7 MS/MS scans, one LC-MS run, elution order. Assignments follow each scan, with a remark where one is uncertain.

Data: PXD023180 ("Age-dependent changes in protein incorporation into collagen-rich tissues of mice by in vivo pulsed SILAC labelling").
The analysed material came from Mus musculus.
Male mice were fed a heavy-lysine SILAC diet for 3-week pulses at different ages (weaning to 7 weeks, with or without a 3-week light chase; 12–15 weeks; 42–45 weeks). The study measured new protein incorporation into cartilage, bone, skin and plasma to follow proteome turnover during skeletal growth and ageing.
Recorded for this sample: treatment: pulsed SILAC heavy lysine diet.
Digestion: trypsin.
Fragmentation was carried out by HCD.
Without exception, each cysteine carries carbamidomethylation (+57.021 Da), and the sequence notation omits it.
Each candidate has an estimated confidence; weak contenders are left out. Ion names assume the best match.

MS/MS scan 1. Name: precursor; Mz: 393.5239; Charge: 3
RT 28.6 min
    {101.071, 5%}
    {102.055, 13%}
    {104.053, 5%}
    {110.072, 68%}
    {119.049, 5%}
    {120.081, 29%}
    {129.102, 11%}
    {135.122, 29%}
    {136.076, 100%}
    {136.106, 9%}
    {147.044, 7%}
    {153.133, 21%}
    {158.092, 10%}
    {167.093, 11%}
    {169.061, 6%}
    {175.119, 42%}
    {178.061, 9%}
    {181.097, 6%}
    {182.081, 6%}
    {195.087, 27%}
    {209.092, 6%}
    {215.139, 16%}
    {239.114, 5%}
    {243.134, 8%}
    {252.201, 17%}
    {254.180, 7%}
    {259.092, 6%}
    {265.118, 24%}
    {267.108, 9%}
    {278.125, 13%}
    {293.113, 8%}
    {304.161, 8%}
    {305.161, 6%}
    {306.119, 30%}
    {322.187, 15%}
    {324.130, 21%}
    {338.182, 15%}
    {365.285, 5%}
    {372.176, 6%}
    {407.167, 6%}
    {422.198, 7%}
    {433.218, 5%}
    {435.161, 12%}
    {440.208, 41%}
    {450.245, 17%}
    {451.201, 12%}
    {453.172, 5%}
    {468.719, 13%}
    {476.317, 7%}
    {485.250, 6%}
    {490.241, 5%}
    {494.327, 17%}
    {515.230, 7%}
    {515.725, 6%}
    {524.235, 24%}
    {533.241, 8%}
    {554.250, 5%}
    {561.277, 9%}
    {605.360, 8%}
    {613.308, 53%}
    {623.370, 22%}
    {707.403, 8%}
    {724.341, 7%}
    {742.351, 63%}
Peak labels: 175.119 y1 +R, 322.187 y2 +F, 450.245 y3 +Q, 613.308 y4 +Y, 742.351 y5 +E, 440.208 y6^2+ +H, 468.719 y7^2+ +G, 533.241 y8^2+ +E, 243.134 b2 +IE, 158.092 y1-NH3, 305.161 y2-NH3, 433.218 y3-NH3, 724.341 y5-H2O, 524.235 y8-H2O^2+, 215.139 a2, 167.093 internal-GH-CO, 195.087 internal-GH, 239.114 internal-HE-CO, 265.118 internal-EY-CO, 267.108 internal-HE, 293.113 internal-EY, 306.119 internal-EGH-H2O, 324.130 internal-EGH, 453.172 internal-EGHE, 101.071 immonium Q, 102.055 immonium E, 110.072 immonium H, 120.081 immonium F, 136.076 immonium Y
Peptide call: IEGHEYQFR
Certainty: confident, 99%
Share of listed intensity explained: 67%; From protein: Titin (Ttn, A2ASS6); Peptide ends: one end was not made by the enzyme

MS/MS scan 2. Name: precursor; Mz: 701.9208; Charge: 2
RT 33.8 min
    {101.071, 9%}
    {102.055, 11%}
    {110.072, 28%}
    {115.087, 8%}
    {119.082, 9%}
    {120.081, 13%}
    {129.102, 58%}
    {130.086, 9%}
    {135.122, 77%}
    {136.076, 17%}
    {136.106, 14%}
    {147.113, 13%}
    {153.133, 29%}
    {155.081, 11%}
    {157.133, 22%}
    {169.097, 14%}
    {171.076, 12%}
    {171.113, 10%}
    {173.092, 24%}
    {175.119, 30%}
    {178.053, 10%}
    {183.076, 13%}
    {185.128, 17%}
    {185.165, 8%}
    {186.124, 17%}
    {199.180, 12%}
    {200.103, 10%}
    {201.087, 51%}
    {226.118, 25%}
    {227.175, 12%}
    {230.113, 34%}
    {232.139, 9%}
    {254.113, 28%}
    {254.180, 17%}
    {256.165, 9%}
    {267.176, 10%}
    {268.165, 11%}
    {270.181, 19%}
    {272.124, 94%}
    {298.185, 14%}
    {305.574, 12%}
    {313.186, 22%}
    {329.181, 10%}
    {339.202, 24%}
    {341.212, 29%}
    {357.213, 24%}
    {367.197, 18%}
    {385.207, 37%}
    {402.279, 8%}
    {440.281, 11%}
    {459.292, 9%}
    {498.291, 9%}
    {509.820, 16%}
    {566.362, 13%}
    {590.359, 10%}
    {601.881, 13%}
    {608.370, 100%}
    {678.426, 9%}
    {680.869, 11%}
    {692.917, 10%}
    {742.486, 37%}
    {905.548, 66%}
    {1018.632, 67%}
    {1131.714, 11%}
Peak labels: 153.133 y1 +K(+6), 254.180 y2 +T, 341.212 y3 +S, 440.281 y4 +V, 608.370 y6 +PA, 742.486 y7 +K(+6), 905.548 y8 +Y, 1018.632 y9 +L, 509.820 y9^2+, 1131.714 y10 +I, 566.362 y10^2+, 601.881 y11^2+ +A, 201.087 b2 +EA, 272.124 b3 +A, 385.207 b4 +I, 498.291 b5 +L, 135.122 y1-H2O, 136.106 y1-NH3, 590.359 y6-H2O, 183.076 b2-H2O, 254.113 b3-H2O, 367.197 b4-H2O, 102.055 a1, 173.092 a2, 357.213 a4, 692.917 precursor-H2O^2+, 157.133 internal-AI-CO, 169.097 internal-PA, 171.113 internal-AV, 185.128 internal-AI, 199.180 internal-IL-CO, 227.175 internal-IL, 256.165 internal-AAI, 268.165 internal-PAV, 298.185 internal-YK(+6), 402.279 internal-K(+6)PAV, 136.076 immonium Y
Peptide call: EAAILYK(+6)PAVSTK(+6)
Certainty: confident, 99%
Share of listed intensity explained: 69%; From protein: Titin (Ttn, A2ASS6)

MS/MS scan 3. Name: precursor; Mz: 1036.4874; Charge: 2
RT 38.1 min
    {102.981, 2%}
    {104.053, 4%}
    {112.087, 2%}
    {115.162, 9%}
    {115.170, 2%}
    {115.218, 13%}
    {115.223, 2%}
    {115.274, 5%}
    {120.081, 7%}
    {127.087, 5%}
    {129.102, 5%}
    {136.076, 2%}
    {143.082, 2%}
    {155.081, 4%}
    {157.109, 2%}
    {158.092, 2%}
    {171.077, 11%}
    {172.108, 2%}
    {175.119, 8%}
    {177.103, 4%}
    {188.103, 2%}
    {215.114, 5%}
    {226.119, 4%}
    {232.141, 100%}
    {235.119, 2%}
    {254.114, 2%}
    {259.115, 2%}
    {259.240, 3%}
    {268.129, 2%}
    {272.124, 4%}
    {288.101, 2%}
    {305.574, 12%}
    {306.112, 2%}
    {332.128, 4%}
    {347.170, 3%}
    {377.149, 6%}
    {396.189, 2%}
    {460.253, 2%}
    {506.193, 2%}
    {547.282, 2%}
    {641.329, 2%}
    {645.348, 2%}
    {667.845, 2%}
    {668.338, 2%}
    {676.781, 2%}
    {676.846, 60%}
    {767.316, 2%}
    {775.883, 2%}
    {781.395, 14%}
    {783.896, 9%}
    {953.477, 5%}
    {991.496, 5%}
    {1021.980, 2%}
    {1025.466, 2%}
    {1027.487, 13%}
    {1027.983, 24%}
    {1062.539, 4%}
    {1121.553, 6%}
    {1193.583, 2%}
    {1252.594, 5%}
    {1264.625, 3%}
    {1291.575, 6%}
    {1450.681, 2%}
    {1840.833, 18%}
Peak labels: 175.119 y1 +R, 232.141 y2 +G, 347.170 y3 +D, 460.253 y4 +I, 547.282 y5 +S, 781.395 y7 +PH, 641.329 y12^2+, 676.846 y13^2+ +A, 783.896 y15^2+ +VD, 306.112 b3 +SSM, 377.149 b4 +A, 506.193 b5 +E, 1291.575 b13, 1840.833 b18, 157.109 y1-H2O, 158.092 y1-NH3, 215.114 y2-NH3, 1062.539 y10-NH3, 1193.583 y11-NH3, 1264.625 y12-NH3, 667.845 y13-H2O^2+, 668.338 y13-NH3^2+, 1450.681 y14-NH3, 288.101 b3-H2O, 1027.487 precursor-H2O^2+, 1027.983 precursor-NH3^2+, 143.082 internal-AA, 235.119 internal-PH, 332.128 internal-MAE, 104.053 immonium M, 112.087 immonium R-NH3
Peptide call: SSMAEVDAAMAARPHSIDGR
Certainty: confident, 99%
Share of listed intensity explained: 70%; From protein: Heterogeneous nuclear ribonucleoproteins A2/B1 (Hnrnpa2b1, O88569); Peptide ends: one end was not made by the enzyme

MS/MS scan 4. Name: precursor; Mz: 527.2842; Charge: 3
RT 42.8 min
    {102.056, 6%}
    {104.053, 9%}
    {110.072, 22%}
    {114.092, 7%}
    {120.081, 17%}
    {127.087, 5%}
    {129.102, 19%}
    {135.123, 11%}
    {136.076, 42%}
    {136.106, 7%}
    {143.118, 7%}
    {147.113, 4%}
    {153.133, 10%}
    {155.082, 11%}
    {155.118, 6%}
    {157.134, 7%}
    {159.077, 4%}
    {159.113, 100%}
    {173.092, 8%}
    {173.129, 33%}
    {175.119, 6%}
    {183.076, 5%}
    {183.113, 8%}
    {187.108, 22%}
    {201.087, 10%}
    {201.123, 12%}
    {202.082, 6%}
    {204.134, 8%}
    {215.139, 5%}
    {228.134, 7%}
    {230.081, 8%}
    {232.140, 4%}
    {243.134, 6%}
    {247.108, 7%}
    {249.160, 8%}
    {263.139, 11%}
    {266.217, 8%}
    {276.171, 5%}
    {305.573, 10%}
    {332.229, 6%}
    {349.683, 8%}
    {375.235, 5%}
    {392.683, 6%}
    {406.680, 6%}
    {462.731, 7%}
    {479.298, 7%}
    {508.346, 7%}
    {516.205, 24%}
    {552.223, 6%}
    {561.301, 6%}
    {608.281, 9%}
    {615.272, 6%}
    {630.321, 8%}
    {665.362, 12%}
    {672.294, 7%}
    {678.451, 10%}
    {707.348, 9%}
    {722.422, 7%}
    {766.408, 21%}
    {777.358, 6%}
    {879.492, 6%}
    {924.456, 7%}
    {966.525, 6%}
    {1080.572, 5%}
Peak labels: 147.113 y1 +K, 204.134 y2 +G, 332.229 y3 +K, 479.298 y4 +F, 665.362 y6 +GE, 766.408 y7 +T, 879.492 y8 +L, 966.525 y9 +S, 1080.572 y10 +N, 187.108 b2 +SV, 129.102 y1-H2O, 159.113 a2, 102.056 immonium E, 120.081 immonium F
Peptide call: SVEALNSLTGEFKGK
Certainty: confident, 99%
Share of listed intensity explained: 34%; From protein: Creatine kinase M-type (Ckm, P07310); Peptide ends: one end was not made by the enzyme

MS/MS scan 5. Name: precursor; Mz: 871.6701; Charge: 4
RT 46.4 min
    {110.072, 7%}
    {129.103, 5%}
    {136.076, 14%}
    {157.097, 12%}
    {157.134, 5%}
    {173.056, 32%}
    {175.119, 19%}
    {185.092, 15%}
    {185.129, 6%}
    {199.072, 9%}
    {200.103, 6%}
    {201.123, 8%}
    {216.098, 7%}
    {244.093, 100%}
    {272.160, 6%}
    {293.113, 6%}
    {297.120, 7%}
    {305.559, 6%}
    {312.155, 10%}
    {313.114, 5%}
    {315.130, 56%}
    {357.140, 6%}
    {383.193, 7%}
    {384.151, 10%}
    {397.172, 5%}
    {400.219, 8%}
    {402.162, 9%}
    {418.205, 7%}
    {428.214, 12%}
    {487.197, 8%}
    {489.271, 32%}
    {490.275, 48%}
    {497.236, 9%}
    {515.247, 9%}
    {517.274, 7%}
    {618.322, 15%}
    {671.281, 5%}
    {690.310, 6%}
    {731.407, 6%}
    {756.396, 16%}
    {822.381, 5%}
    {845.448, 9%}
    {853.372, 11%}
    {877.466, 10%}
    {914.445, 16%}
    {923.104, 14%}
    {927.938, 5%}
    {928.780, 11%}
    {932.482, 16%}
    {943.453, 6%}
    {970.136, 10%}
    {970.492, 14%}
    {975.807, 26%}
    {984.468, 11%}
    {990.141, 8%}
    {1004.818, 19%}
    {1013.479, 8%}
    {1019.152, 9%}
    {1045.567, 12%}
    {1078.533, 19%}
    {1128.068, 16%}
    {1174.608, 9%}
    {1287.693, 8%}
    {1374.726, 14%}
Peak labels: 175.119 y1 +R, 418.205 y3 +QD, 517.274 y4 +V, 618.322 y5 +T, 731.407 y6 +L, 845.448 y7 +N, 932.482 y8 +S, 1045.567 y9 +L, 1174.608 y10 +E, 1287.693 y11 +L, 1374.726 y12 +S, 756.396 y13^2+ +H, 877.466 y15^2+ +NK, 970.492 y17^2+ +AD, 1078.533 y19^2+ +TD, 1128.068 y20^2+ +V, 173.056 b2 +DG, 244.093 b3 +A, 315.130 b4 +A, 428.214 b5 +L, 515.247 b6 +S, 297.120 b4-H2O, 497.236 b6-H2O, 216.098 a3, 400.219 a5, 157.097 internal-SP-CO, 157.134 internal-AL-CO, 185.092 internal-SP, 185.129 internal-AL, 200.103 internal-GAA, 201.123 internal-LS, 272.160 internal-ALS, 397.172 internal-PSPD, 110.072 immonium H
Peptide call: DGAALSPSPDCRVTDADNKHSLELSNLTVQDR selected as M+2
Certainty: confident, 99%
Share of listed intensity explained: 59%; From protein: Titin (Ttn, A2ASS6)

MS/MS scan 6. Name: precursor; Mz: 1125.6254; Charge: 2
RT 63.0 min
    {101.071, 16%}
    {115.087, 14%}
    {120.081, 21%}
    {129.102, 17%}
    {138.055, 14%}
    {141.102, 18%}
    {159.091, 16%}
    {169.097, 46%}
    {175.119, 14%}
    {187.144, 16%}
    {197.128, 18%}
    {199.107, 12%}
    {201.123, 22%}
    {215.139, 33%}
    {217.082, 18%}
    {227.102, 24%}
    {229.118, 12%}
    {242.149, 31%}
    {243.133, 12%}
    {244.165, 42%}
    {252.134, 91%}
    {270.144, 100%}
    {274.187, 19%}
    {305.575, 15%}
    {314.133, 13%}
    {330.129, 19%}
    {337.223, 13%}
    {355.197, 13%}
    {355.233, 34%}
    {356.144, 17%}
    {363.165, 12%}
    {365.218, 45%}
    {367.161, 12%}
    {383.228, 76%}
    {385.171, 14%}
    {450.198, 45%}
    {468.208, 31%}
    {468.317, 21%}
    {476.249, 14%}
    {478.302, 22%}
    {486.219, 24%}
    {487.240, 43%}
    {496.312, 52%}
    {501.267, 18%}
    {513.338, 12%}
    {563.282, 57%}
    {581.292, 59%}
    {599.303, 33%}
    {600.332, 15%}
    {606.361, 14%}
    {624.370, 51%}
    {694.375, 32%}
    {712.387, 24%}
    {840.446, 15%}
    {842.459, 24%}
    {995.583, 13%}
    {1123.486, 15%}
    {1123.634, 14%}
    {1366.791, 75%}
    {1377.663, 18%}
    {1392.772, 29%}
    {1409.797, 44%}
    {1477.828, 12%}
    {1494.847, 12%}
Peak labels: 244.165 y2 +PK, 1409.797 y12, 217.082 b2 +SE, 314.133 b3 +P, 385.171 b4 +A, 486.219 b5 +T, 599.303 b6 +L, 712.387 b7 +L, 840.446 b8 +Q, 129.102 y1-H2O, 355.197 y3-H2O, 1392.772 y12-NH3, 367.161 b4-H2O, 468.208 b5-H2O, 581.292 b6-H2O, 694.375 b7-H2O, 252.134 internal-PAT-H2O, 270.144 internal-PAT, 355.233 internal-LLQ, 356.144 internal-EQ(deam)P, 383.228 internal-PATL, 496.312 internal-PATLL, 624.370 internal-PATLLQ, 101.071 immonium Q
Peptide call: SEPATLLQPVTIREIVEQ(deam)PK selected as M+1
Certainty: possible, 60%
Competing matches: SEPATLLQPVTIREIVEQPK selected as M+2, unlikely, 25%
From protein: Myosin-binding protein C, fast-type (Mybpc2, Q5XKE0)

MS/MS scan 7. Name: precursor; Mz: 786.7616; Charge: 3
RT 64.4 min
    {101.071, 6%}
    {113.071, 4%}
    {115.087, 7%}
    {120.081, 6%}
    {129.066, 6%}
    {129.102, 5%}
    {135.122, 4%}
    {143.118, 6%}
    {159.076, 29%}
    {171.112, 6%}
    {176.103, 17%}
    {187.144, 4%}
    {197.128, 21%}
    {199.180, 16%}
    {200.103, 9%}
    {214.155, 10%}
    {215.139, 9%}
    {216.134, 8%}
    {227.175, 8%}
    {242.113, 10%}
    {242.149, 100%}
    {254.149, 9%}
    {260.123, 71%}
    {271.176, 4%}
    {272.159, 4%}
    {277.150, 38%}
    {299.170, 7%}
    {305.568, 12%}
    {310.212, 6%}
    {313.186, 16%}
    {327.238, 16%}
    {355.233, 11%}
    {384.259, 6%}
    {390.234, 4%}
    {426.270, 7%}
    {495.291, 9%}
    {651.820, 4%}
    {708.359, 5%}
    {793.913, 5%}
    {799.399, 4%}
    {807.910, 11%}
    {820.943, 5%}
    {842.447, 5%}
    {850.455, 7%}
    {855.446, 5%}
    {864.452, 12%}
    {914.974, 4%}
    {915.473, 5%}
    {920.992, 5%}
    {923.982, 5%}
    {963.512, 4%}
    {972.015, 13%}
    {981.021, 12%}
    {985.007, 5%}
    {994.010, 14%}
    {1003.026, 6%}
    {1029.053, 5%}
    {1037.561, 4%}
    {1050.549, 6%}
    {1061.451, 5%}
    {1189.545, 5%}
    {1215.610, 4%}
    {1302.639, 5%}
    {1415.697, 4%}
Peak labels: 176.103 y1 +R(cit), 277.150 y2 +T, 390.234 y3 +I, 129.066 b2 +AG, 242.149 b3 +L, 355.233 b4 +L, 864.452 b16^2+, 159.076 y1-NH3, 260.123 y2-NH3, 793.913 y13-NH3^2+, 914.974 y15-NH3^2+, 994.010 y17-NH3^2+, 1050.549 y18-NH3^2+, 495.291 b6-H2O, 855.446 b16-H2O^2+, 101.071 a2, 214.155 a3, 327.238 a4, 143.118 internal-GL-CO, 171.112 internal-GL, 187.144 internal-TL-CO, 197.128 internal-TL-H2O, 199.180 internal-LL-CO, 200.103 internal-AQ, 215.139 internal-TL, 227.175 internal-LL, 254.149 internal-LGT-H2O, 272.159 internal-LGT, 313.186 internal-LAQ, 426.270 internal-LAQL, 915.473 y15-NH3^2+ 13C
Peptide call: AGLLGTLEEMRDEKLAQLITR(cit)
Certainty: possible, 40%